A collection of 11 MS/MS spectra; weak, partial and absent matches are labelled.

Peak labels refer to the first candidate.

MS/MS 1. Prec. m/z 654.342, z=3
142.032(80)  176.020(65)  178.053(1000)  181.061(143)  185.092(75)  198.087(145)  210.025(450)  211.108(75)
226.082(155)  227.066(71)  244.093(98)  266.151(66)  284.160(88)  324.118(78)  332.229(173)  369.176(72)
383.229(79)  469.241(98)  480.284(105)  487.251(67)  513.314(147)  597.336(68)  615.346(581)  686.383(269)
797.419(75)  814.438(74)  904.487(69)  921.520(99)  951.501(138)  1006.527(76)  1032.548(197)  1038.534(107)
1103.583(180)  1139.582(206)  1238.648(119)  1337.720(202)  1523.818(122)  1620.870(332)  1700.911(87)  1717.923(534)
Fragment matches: 185.092 = int. PS, 226.082 = b2-H2O, 227.066 = b2-NH3, 244.093 = b2, 266.151 = int. PSV-H2O, 284.160 = int. PSV, 324.118 = b3-NH3, 332.229 = y2, 383.229 = int. PSVV, 469.241 = int. PGEK(cam), 480.284 = int. PPSVV, 597.336 = y5-H2O, 615.346 = y5, 686.383 = y6, 797.419 = y7-NH3, 814.438 = y7, 951.501 = y8, 1038.534 = y9, 1139.582 = y10, 1238.648 = y11, 1337.720 = y12, 1523.818 = y14, 1620.870 = y15, 1700.911 = y16-NH3, 1717.923 = y16
Match: QDPPSVVVTSHQAPGEK(cam)K
Confidence: 0.70
Observed mass: 1960.004 Da

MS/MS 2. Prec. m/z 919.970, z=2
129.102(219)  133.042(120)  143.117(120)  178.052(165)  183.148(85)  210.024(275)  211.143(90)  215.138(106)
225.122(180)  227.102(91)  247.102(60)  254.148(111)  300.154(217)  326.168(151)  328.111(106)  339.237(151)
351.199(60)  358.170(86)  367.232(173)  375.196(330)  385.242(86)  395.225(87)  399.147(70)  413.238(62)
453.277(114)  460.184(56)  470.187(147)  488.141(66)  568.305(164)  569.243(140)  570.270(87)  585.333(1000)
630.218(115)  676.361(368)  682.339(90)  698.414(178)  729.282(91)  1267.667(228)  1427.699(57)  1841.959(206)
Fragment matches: 133.042 = imm. C(cam), 215.138 = a2, 225.122 = b2-H2O, 247.102 = y2, 300.154 = b3, 328.111 = int. PDD, 339.237 = int. PIK, 358.170 = y3-NH3, 375.196 = y3, 385.242 = a4, 395.225 = b4-H2O, 399.147 = int. PDDA, 413.238 = b4, 453.277 = int. PIKN, 470.187 = int. PDDAA, 488.141 = int. C(cam)PDD, 568.305 = y5-NH3, 585.333 = y5, 698.414 = y6
Match: ELGIC(cam)PDDAAVIPIKNN
Confidence: 0.90
Modified residues: carbamidomethylation on C5; Bond coverage: 6 of 16; Observed mass: 1837.925 Da

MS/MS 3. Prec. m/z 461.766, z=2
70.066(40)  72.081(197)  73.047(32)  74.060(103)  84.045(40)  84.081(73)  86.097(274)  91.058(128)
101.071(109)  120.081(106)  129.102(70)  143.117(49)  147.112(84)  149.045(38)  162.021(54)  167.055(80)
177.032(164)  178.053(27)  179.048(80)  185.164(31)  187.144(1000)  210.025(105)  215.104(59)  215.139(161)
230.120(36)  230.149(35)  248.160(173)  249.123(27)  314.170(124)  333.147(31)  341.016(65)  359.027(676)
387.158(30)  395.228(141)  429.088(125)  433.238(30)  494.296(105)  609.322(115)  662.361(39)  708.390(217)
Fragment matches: 72.081 = imm. V, 74.060 = a1, 84.081 = imm. K-NH3, 86.097 = imm. L/I, 120.081 = imm. F, 129.102 = y1-H2O, 147.112 = y1, 187.144 = a2, 215.104 = int. VD, 215.139 = b2, 230.149 = y2-H2O, 248.160 = y2, 249.123 = int. FT, 314.170 = int. VDV, 395.228 = y3, 494.296 = y4, 609.322 = y5, 708.390 = y6
Match: TLVDVFTK
Confidence: 0.99
Modified residues: none; Bond coverage: 6 of 7; Observed mass: 921.517 Da

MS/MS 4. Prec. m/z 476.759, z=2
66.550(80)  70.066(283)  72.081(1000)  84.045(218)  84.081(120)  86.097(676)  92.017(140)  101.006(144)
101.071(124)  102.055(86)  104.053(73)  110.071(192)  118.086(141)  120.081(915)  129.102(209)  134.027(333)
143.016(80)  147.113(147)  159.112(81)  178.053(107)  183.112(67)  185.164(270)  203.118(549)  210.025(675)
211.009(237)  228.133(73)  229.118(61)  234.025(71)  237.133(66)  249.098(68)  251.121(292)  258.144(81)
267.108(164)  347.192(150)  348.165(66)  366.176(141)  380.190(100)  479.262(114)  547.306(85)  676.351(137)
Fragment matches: 72.081 = imm. V, 84.045 = imm. E-H2O, 86.097 = imm. L/I, 101.071 = imm. Q, 102.055 = imm. E, 110.071 = imm. H, 118.086 = y1, 185.164 = a2, 228.133 = y2-H2O, 229.118 = y2-NH3, 348.165 = int. EHV-H2O, 366.176 = int. EHV, 380.190 = int. IEH, 479.262 = b4
Match: VIEHVEQV
Confidence: 0.45
Observed mass: 951.503 Da

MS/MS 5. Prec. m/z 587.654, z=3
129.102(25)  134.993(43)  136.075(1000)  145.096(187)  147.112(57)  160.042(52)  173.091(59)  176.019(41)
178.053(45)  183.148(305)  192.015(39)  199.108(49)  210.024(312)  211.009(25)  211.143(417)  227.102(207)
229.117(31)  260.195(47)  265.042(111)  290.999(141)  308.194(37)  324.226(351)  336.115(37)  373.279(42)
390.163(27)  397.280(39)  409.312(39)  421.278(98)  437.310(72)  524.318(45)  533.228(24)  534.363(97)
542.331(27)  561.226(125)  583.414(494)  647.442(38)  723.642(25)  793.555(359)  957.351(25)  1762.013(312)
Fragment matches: 129.102 = y1-H2O, 136.075 = imm. Y, 145.096 = a2, 147.112 = y1, 173.091 = b2, 183.148 = int. PL-CO, 199.108 = int. PE-CO, 211.143 = int. PL, 227.102 = int. PE, 260.195 = y2, 308.194 = int. PLP, 324.226 = int. LPL, 336.115 = int. DGY, 373.279 = y3, 390.163 = int. PEY, 397.280 = y7 2+, 421.278 = int. PLPL, 437.310 = int. LPLI, 534.363 = int. PLPLI, 561.226 = b6-H2O, 583.414 = y5, 647.442 = int. PLPLII, 793.555 = y7
Match: TADGYAPEYPLPLIIK
Confidence: 0.90
Modified residues: none; Bond coverage: 6 of 15; Observed mass: 1759.940 Da

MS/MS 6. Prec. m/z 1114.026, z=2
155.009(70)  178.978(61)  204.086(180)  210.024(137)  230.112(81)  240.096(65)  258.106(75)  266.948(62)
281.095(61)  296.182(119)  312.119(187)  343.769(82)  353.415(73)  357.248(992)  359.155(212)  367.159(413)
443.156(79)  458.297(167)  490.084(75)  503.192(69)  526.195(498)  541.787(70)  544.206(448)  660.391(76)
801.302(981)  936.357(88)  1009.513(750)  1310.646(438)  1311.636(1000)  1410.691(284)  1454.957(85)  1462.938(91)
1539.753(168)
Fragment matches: 230.112 = a2, 240.096 = b2-H2O, 258.106 = b2, 312.119 = b3-NH3, 357.248 = y3, 359.155 = int. TQE, 443.156 = b4-NH3, 458.297 = y4, 544.206 = b5-NH3, 660.391 = y6, 801.302 = b7-NH3, 1009.513 = y9, 1310.646 = y12
Match: QEAMTQEVSDVFSDTTTPIK
Confidence: 0.90
Modified residues: none; Bond coverage: 6 of 19; Observed mass: 2226.037 Da

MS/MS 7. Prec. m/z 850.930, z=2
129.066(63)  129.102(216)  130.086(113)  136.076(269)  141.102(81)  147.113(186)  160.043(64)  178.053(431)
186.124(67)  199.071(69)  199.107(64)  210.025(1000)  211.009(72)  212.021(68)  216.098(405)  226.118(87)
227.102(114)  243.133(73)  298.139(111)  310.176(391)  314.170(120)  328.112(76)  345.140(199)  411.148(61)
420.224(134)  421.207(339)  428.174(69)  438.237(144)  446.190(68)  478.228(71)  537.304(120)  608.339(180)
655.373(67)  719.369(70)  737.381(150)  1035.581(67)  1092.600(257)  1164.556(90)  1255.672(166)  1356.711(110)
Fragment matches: 129.102 = y1-H2O, 130.086 = y1-NH3, 136.076 = imm. Y, 147.113 = y1, 199.071 = b2-NH3, 216.098 = b2, 243.133 = int. LE, 310.176 = y2, 314.170 = int. LEA, 328.112 = b3-NH3, 345.140 = b3, 420.224 = y3-H2O, 421.207 = y3-NH3, 428.174 = b4-H2O, 438.237 = y3, 446.190 = b4, 537.304 = y4, 608.339 = y5, 719.369 = y6-H2O, 737.381 = y6, 1035.581 = y8, 1092.600 = y9, 1164.556 = b10, 1255.672 = y10, 1356.711 = y11
Match: TNETYGK(cam)LEAVQYK
Confidence: 0.75
Observed mass: 1699.845 Da

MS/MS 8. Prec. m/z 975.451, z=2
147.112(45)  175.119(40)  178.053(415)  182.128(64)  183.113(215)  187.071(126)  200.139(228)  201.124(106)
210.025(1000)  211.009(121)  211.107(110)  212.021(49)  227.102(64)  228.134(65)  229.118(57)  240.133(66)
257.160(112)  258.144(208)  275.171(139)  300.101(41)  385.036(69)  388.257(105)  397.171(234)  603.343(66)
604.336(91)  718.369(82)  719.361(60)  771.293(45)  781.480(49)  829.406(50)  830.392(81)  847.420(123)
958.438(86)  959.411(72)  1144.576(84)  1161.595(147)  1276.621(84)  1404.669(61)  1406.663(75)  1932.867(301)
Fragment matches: 147.112 = y1, 200.139 = a2, 211.107 = b2-NH3, 228.134 = b2, 257.160 = y2-H2O, 258.144 = y2-NH3, 275.171 = y2, 388.257 = y3, 397.171 = b4-NH3, 604.336 = y5, 719.361 = y6, 771.293 = b7-H2O, 829.406 = y7-H2O, 830.392 = y7-NH3, 847.420 = y7, 1144.576 = y9-NH3, 1161.595 = y9, 1276.621 = y10
Match: QVEGMEDWKQDSQ(deam)LQK
Confidence: 0.85
Lower-ranked matches: QVEGMEDWKQ(deam)DSQLQK (0.10)
Positional isomers that this scan does not fully resolve.
Modified residues: deamidation on Q13; Bond coverage: 9 of 15; Observed mass: 1948.887 Da

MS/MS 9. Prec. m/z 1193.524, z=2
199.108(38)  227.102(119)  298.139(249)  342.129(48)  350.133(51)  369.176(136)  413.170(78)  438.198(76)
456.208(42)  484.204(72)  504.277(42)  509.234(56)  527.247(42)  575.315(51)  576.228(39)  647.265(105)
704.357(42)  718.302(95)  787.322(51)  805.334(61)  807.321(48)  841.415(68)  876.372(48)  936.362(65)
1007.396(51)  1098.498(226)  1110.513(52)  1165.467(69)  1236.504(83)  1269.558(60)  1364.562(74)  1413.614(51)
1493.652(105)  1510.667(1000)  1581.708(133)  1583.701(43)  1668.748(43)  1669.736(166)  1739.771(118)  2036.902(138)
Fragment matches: 199.108 = int. PE-CO, 227.102 = int. PE, 298.139 = int. PEA, 342.129 = int. DPE, 350.133 = b3, 369.176 = int. PEAA, 456.208 = int. PEAAS, 504.277 = y5, 527.247 = int. PEAASA, 575.315 = y6, 576.228 = b5, 647.265 = b6, 704.357 = y7, 718.302 = b7, 787.322 = b8-H2O, 805.334 = b8, 841.415 = y8, 876.372 = b9, 1098.498 = y10, 1269.558 = y12, 1413.614 = y14, 1493.652 = y15-NH3, 1510.667 = y15, 1581.708 = y16, 1668.748 = y17, 1739.771 = y18, 2036.902 = y21
Match: AYDPEAASAPGSGNPC(cam)HEASAAQK
Confidence: 0.99
Modified residues: carbamidomethylation on C16; Bond coverage: 13 of 23; Observed mass: 2385.033 Da

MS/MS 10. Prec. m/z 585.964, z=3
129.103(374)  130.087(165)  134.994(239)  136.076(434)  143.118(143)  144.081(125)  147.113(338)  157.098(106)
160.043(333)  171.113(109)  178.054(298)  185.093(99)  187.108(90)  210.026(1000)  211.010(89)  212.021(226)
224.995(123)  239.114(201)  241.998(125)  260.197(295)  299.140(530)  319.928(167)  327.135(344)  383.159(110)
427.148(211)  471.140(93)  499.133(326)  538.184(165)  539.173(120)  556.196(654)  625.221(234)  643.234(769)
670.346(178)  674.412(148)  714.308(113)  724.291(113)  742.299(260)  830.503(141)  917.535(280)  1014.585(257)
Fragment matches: 129.103 = y1-H2O, 130.087 = y1-NH3, 147.113 = y1, 239.114 = b2, 625.221 = b6-H2O, 643.234 = b6, 674.412 = y6, 714.308 = a7, 724.291 = b7-H2O, 742.299 = b7, 830.503 = y8, 917.535 = y9, 1014.585 = y10
Match: HTSDSDVPSGVTEVVVK
Confidence: 0.90
Modified residues: none; Bond coverage: 7 of 16; Observed mass: 1754.870 Da

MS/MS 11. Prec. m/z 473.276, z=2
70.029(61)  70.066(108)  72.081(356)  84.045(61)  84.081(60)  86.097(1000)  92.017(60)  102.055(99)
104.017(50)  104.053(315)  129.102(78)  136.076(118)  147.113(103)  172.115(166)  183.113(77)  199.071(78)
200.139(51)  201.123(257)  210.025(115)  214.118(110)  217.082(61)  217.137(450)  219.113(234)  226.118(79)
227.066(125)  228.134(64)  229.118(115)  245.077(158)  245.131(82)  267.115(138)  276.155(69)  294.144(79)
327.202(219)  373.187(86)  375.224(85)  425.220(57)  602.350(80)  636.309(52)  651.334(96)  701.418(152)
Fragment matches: 72.081 = imm. V, 84.045 = imm. E-H2O, 84.081 = imm. K-NH3, 86.097 = imm. L/I, 102.055 = imm. E, 104.053 = imm. M, 129.102 = y1-H2O, 147.113 = y1, 200.139 = int. NI-CO, 201.123 = int. VE-CO, 214.118 = int. VN, 217.137 = a2, 228.134 = int. NI, 229.118 = int. VE, 245.131 = b2, 276.155 = y2, 327.202 = int. LVN, 375.224 = y3, 602.350 = y5, 701.418 = y6
Match: MLVNIVEK
Confidence: 0.75
Observed mass: 944.537 Da

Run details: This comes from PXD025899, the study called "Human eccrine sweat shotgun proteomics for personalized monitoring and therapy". Sample origin: Homo sapiens. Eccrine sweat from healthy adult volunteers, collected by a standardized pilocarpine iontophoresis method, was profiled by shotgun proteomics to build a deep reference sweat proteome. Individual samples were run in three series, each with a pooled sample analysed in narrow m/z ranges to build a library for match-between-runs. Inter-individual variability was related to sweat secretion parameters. Digestion was done with trypsin. The data come from Q Exactive Plus. Note that fragments of known charge are reported as if singly charged.